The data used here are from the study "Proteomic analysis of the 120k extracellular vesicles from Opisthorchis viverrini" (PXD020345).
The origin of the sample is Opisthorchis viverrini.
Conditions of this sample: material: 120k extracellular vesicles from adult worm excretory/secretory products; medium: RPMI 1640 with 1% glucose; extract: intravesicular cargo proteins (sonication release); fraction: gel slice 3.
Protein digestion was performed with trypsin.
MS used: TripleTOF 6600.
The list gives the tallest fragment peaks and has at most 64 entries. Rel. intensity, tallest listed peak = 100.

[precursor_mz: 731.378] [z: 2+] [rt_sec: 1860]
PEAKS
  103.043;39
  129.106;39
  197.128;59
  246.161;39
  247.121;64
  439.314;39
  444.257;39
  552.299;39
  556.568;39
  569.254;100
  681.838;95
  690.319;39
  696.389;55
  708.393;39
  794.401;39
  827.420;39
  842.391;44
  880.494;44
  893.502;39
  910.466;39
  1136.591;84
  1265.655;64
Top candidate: VPEDQVELFVMR
Confidence: confident
Mods: none | Theoretical neutral mass: 1460.7334 Da | Cleavages seen: 6 of 11 | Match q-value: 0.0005 | Observed mass: 1460.741 Da | Residues whose order the peaks leave open: D4-Q5, E7-L8, F9-R12
Identified fragments:
569.254: b5
681.838: y11^2+
1136.591: y9
1265.655: y10
197.128: b2
552.299: y4
794.401: y6
893.502: y7
910.466: b8